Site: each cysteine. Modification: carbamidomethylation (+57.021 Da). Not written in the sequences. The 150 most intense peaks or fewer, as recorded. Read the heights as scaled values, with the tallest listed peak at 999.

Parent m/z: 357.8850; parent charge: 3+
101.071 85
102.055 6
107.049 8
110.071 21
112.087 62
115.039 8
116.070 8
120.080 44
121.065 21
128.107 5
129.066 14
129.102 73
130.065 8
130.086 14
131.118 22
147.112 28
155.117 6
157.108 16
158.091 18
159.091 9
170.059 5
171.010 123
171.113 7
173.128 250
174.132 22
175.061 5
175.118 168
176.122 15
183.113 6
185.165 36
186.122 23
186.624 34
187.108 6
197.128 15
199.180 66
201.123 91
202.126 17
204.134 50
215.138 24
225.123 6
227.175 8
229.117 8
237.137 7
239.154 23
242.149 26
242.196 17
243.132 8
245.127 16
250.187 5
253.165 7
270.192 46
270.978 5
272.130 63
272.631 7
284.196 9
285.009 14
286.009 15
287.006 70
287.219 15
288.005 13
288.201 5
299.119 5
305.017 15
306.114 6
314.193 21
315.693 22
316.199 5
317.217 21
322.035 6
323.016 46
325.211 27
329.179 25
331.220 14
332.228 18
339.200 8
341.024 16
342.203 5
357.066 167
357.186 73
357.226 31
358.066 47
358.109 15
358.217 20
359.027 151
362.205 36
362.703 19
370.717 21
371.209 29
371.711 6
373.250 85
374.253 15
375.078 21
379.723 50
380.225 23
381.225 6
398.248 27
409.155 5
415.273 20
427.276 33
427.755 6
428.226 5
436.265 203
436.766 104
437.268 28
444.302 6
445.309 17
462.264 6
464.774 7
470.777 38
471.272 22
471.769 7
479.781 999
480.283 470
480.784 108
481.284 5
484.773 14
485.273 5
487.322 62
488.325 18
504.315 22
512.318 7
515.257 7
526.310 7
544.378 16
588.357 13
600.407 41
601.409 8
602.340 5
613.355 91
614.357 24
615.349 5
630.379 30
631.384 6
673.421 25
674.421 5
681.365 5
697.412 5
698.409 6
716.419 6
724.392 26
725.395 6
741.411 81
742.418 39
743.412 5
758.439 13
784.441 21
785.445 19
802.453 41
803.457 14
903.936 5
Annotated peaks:
101.071 Q immonium
112.087 R-NH3 immonium
157.108 y1-H2O
158.091 y1-NH3
159.091 W immonium
173.128 a2
174.132 a2 M+1
175.118 y1
176.122 y1 M+1
183.113 b2-H2O
201.123 b2
202.126 b2 M+1
242.149 int. LQ
242.196 int. LR-CO
270.192 int. LR
314.193 y2-NH3
315.693 y4++
329.179 int. SLQ
331.220 y2
371.209 y5-NH3++
371.711 y5-NH3++ M+1
379.723 y5++
380.225 y5++ M+1
427.276 y3-NH3
427.755 y6-NH3++
428.226 int. LQW
436.265 y6++
436.766 y6++ M+1
437.268 y6++ M+2
444.302 y3
470.777 y7-H2O++
471.272 y7-NH3++
471.769 y7-NH3++ M+1
479.781 y7++
480.283 y7++ M+1
480.784 y7++ M+2
481.284 y7++ M+3
515.257 int. SLQW
613.355 y4-NH3
614.357 y4-NH3 M+1
630.379 y4
631.384 y4 M+1
741.411 y5-NH3
742.418 y5-NH3 M+1
758.439 y5
Plausible peptides:
  ISLQWLRR [99%]
Modifications: none
Formula: C49H82N16O11
Calculated mass: 1070.6349 Da
Share of listed intensity explained: 59%
Source protein: Dipeptidyl peptidase 4 (DPP4, P27487)
Position in protein: 311-318
Protein's organism: Homo sapiens
Precursor neutral mass: 1070.633 Da
Order taken from the database: none

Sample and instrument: Species of origin: Homo sapiens. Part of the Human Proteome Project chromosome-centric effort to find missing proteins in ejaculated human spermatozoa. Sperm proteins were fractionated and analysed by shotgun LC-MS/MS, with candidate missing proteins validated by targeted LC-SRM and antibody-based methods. The sample: material: ejaculated spermatozoa. Proteolytic enzyme: trypsin. Fragmentation method: HCD.